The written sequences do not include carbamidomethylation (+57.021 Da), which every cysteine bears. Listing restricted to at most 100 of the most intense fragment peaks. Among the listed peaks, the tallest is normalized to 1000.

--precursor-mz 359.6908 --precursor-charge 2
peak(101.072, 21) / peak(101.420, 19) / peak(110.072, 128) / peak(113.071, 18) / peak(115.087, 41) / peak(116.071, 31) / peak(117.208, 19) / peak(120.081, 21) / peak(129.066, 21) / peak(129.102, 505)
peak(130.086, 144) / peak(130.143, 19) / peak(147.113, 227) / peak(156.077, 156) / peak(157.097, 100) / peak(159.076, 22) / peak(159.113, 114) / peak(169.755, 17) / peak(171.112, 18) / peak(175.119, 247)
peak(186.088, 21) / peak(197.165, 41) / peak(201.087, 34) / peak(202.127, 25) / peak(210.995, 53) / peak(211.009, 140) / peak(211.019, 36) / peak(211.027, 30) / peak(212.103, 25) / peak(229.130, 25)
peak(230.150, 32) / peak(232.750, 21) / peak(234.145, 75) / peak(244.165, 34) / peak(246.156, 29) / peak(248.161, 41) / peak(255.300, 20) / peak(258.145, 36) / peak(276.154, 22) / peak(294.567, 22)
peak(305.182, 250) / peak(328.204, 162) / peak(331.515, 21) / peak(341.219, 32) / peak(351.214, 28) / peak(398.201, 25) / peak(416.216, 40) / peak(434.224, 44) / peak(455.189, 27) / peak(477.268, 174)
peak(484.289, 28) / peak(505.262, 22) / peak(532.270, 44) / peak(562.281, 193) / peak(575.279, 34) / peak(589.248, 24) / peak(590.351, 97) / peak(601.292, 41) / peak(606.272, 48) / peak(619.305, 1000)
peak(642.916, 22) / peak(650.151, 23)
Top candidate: VGGAEGTK
Estimated probability: 0.99
Modifications: none
Molecular formula: C29H51N9O12
Bond coverage: 7 of 7
Precursor neutral mass: 717.367 Da
Peak identities: 101.072 int(GA-CO) | 129.066 int(GA) | 129.102 a2 | 130.086 y1-NH3 | 147.113 y1 | 157.097 b2 | 159.076 int(GT) | 186.088 int(GGA) | 201.087 int(AE) | 230.150 y2-H2O | 248.161 y2 | 305.182 y3 | 416.216 y4-H2O | 434.224 y4 | 505.262 y5 | 562.281 y6 | 601.292 y7-H2O | 619.305 y7

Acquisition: Source species: Homo sapiens. Conditions of this sample: material: stimulated saliva; extract: LysC and trypsin digest; method: nano-LC C18 reversed phase, Q Exactive HF, top12 DDA HCD. Proteins were cut into peptides with trypsin. Fragmentation: HCD.